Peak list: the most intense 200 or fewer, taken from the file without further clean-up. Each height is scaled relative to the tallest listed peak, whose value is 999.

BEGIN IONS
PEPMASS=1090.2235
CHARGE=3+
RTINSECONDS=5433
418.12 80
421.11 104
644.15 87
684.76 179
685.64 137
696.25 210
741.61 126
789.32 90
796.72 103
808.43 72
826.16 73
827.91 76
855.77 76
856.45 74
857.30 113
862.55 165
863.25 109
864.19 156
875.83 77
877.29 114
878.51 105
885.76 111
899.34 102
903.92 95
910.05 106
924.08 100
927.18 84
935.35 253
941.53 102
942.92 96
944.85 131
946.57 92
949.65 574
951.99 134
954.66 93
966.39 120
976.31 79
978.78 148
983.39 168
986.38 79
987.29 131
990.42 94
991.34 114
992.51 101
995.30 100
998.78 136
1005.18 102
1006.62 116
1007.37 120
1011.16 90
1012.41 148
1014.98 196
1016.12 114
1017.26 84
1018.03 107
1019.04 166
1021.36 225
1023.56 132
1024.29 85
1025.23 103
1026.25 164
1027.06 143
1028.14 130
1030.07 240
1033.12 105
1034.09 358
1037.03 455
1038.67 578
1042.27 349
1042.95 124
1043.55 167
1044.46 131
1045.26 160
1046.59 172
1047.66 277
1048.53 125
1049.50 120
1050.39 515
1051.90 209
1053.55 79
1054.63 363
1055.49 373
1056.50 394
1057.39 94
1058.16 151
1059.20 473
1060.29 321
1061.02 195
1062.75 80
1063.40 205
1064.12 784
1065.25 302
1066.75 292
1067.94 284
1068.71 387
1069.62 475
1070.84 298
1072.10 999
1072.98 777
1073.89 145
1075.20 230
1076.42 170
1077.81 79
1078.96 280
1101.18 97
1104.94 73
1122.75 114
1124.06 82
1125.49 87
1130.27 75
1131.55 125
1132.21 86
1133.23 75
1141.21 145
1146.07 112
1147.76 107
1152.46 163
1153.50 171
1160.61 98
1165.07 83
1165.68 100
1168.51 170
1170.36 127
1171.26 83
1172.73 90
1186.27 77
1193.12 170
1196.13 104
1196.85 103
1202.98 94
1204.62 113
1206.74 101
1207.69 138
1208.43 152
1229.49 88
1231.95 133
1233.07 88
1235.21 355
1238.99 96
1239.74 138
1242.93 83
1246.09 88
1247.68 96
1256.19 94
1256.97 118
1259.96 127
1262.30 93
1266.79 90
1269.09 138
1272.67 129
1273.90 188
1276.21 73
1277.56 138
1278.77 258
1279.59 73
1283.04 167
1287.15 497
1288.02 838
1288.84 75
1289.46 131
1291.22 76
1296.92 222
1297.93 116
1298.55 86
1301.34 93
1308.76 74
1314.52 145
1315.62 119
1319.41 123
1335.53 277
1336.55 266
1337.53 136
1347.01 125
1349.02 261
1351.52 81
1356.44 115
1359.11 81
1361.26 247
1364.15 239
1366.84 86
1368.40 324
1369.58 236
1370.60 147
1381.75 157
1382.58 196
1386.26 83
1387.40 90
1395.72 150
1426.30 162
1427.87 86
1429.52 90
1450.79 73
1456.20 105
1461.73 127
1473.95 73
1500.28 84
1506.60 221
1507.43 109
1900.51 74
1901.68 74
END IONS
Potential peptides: {"[+57.0215]-SIYFQPPSFYVSAQDLPNIENGGVAVLTGK": "about even"}
Measured neutral mass: 3267.649 Da
Peak assignments:
- y4, 418.12
- y20²⁺, 991.34
- b18²⁺, 1056.50
- y25²⁺, 1287.15
- b23²⁺, 1291.22
- y14, 1368.40
- y14 isotope, 1369.58
- b16, 1900.51
- b16 isotope, 1901.68

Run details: The sample: material: liver. Proteins were cut into peptides with trypsin. Fragmentation type: CID. MS2 resolution: low (0.5 m/z tolerance).